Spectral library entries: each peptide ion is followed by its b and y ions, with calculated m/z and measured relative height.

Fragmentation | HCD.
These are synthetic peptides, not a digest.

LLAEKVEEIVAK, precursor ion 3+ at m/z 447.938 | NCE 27
(147.113,7) y_1+
(218.150,9) y_2+
(227.175,13) b_2+
(317.218,4) y_3+
(430.302,3) y_4+
(458.279,23) y_8++
(522.800,8) y_9++
(558.319,100) y_10++
(559.345,7) y_5+
(614.861,42) y_11++
(688.388,14) y_6+
(787.456,17) y_7+
(912.504,2) b_8+
(915.551,7) y_8+
(1044.594,2) y_9+

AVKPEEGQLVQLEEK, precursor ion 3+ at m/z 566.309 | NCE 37
(147.113,33) y_1+
(171.113,34) b_2+
(276.155,53) y_2+
(299.208,3) b_3+
(323.674,2) y_5++
(327.676,4) b_6++
(356.187,5) b_7++
(373.208,3) y_6++
(396.261,2) b_4+
(405.198,38) y_3+
(420.217,7) b_8++
(476.759,2) b_9++
(518.282,78) y_4+
(525.303,8) b_5+
(646.341,79) y_5+
(699.859,4) y_12++
(711.367,18) b_7+
(745.409,100) y_6+
(763.907,5) y_13++
(839.426,54) b_8+
(858.493,38) y_7+
(952.510,17) b_9+
(986.552,2) y_8+
(1043.573,3) y_9+
(1051.578,1) b_10+
(1172.616,2) y_10+
(1301.658,2) y_11+
(1398.711,2) y_12+

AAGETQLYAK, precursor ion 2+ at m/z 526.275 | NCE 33
(143.081,71) b_2+
(147.113,40) y_1+
(200.103,22) b_3+
(218.150,22) y_2+
(329.146,4) b_4+
(362.205,4) y_6++
(381.213,31) y_3+
(490.756,5) y_9++
(494.297,19) y_4+
(622.356,15) y_5+
(723.404,51) y_6+
(852.446,16) y_7+
(909.468,100) y_8+
(980.505,12) y_9+

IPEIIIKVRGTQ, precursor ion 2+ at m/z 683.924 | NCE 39
(147.076,8) y_1+
(211.144,15) b_2+
(248.124,2) y_2+
(340.187,100) b_3+
(344.709,2) y_6++
(401.251,5) y_7++
(453.271,30) b_4+
(457.793,5) y_8++
(461.247,9) y_4+
(514.335,11) y_9++
(560.315,22) y_5+
(566.355,6) b_5+
(578.856,4) y_10++
(627.382,23) y_11++
(688.410,47) y_6+
(801.494,72) y_7+
(914.578,61) y_8+
(1027.662,25) y_9+
(1156.705,25) y_10+
(1253.758,9) y_11+

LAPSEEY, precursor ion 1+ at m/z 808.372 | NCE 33
(182.081,23) y_1+
(185.128,4) b_2+
(282.181,2) b_3+
(311.124,9) y_2+
(369.213,2) b_4+
(440.166,7) y_3+
(498.256,2) b_5+
(527.198,7) y_4+
(624.251,100) y_5+
(627.298,3) b_6+
(695.288,7) y_6+

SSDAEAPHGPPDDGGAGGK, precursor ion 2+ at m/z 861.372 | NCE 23
(261.156,8) y_3+
(361.135,3) b_4+
(446.236,36) y_6+
(490.178,10) b_5+
(561.215,28) b_6+
(581.268,22) y_13++
(616.786,33) y_14++
(681.308,5) y_15++
(716.826,59) y_16++
(774.340,12) y_17++
(795.327,33) b_8+
(852.348,100) b_9+
(870.395,34) y_10+
(927.417,40) y_11+
(1064.476,4) y_12+
(1161.528,71) y_13+
(1276.508,29) b_13+

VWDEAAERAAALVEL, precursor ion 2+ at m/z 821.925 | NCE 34
(132.102,19) y_1+
(261.145,16) y_2+
(286.155,40) b_2+
(360.213,8) y_3+
(401.182,17) b_3+
(479.225,10) b_8++
(514.743,27) b_9++
(530.225,5) b_4+
(550.262,23) b_10++
(585.781,13) b_11++
(601.262,4) b_5+
(642.323,4) b_12++
(672.299,5) b_6+
(842.509,6) y_8+
(957.442,10) b_8+
(971.552,7) y_9+
(1028.480,8) b_9+
(1042.589,16) y_10+
(1099.517,24) b_10+
(1113.626,13) y_11+
(1170.554,100) b_11+
(1242.669,11) y_12+
(1283.638,86) b_12+
(1357.696,39) y_13+
(1382.706,33) b_13+
(1511.749,6) b_14+
(1543.775,2) y_14+

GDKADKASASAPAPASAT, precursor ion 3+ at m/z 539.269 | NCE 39
(120.066,100) y_1+
(191.103,35) y_2+
(278.135,3) y_3+
(301.151,15) b_3+
(308.158,2) b_6++
(343.677,4) b_7++
(372.188,12) b_4+
(387.193,8) b_8++
(422.712,12) b_9++
(446.225,12) y_5+
(466.228,10) b_10++
(487.215,32) b_5+
(501.746,53) b_11++
(550.273,59) b_12++
(585.791,94) b_13++
(615.310,20) b_6+
(634.318,6) b_14++
(669.836,2) b_15++
(686.347,19) b_7+
(773.379,14) b_8+
(844.416,21) b_9+
(931.448,16) b_10+
(1002.485,54) b_11+
(1099.538,5) b_12+
(1170.575,29) b_13+

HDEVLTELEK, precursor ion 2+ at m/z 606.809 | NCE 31
(147.113,53) y_1+
(253.093,100) b_2+
(276.155,37) y_2+
(348.172,3) b_6++
(382.136,29) b_3+
(389.239,34) y_3+
(481.204,42) b_4+
(518.282,13) y_4+
(594.288,34) b_5+
(619.330,29) y_5+
(695.336,16) b_6+
(732.414,32) y_6+
(824.378,66) b_7+
(831.482,24) y_7+
(937.463,26) b_8+
(960.525,55) y_8+
(1066.505,18) b_9+
(1075.552,79) y_9+

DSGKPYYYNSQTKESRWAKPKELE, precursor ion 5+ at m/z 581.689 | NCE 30
(148.060,47) y_1+
(203.066,30) b_2+
(261.145,8) y_2+
(388.183,3) b_4+
(577.313,8) y_14+++
(606.323,33) y_15+++
(615.335,15) y_5+
(622.343,14) y_10++
(644.338,100) y_16+++
(648.299,38) b_6+
(686.865,8) y_11++
(750.912,14) y_12++
(753.046,56) y_18+++
(801.436,17) y_13++
(807.401,18) y_19+++
(811.362,18) b_7+
(839.752,88) y_20+++
(865.465,9) y_14++
(908.981,12) y_15++
(966.003,15) y_16++
(1047.534,15) y_17++
(1129.066,8) y_18++

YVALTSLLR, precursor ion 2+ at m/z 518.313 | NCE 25
(175.119,1) y_1+
(263.139,41) b_2+
(288.203,1) y_2+
(334.176,17) b_3+
(401.287,1) y_3+
(447.260,3) b_4+
(488.319,7) y_4+
(548.308,1) b_5+
(589.367,26) y_5+
(702.451,17) y_6+
(773.488,100) y_7+
(872.556,4) y_8+

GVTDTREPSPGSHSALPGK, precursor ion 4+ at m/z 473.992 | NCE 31
(147.113,48) y_1+
(157.097,43) b_2+
(204.134,19) y_2+
(301.187,76) y_3+
(355.203,21) y_7++
(378.868,3) y_12+++
(380.185,3) b_7++
(398.719,7) y_8++
(414.271,7) y_4+
(427.230,3) y_9++
(473.916,2) y_14+++
(475.756,47) y_10++
(485.308,7) y_5+
(507.599,64) y_15+++
(545.941,20) y_16+++
(572.340,29) y_6+
(579.624,100) y_17+++
(582.952,5) b_18+++
(632.320,6) y_13++
(709.399,13) y_7+
(710.371,5) y_14++
(759.363,8) b_7+
(760.894,2) y_15++
(818.408,3) y_16++
(853.453,8) y_9+
(950.505,7) y_10+

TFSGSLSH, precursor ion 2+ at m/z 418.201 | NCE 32
(156.077,100) y_1+
(243.109,62) y_2+
(249.123,14) b_2+
(356.193,8) y_3+
(443.225,7) y_4+
(500.246,16) y_5+
(587.278,60) y_6+
(734.347,3) y_7+